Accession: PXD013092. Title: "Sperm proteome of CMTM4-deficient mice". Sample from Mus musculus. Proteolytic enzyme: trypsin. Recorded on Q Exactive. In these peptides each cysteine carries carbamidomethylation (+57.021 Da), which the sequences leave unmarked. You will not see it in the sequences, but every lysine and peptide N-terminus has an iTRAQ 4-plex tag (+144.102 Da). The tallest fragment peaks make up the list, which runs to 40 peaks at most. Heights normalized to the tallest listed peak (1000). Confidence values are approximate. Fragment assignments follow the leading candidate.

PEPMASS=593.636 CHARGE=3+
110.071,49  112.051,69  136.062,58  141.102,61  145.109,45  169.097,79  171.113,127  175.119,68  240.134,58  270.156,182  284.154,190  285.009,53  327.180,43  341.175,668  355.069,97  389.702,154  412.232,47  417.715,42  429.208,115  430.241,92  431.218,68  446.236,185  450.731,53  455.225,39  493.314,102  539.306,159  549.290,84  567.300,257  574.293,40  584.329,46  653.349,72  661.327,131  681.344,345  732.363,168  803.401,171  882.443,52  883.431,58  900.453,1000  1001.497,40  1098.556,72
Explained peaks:
y1	175.119
y4	446.236
y5	574.293
y6	661.327
y7	732.363
y8	803.401
y9	900.453
y9^2	450.731
y10	1001.497
y11	1098.556
b3	430.241
b4	567.300
b4^2	284.154
b5	681.344
b5^2	341.175
b6^2	389.702
y4-NH3	429.208
y9-H2O	882.443
y9-NH3	883.431
b3-H2O	412.232
b4-H2O	549.290
b7-H2O^2	431.218
a4	539.306
a5	653.349
internal-PA-CO	141.102
internal-PA	169.097
internal-PAA	240.134
internal-PAASQ	455.225
imm(H)	110.071
tag ion	145.109
Ranked matches:
  PTSHNPTPAASQPSSR - 0.99
Mods: only the fixed ones; Molecular formula: C71[13C]3H119N24[15N]O26; Monoisotopic mass: 1777.8829 Da; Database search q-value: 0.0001; Species: Mus musculus; Neutral mass: 1777.886 Da; Residues the ladder does not order: P1-S3, P13-S15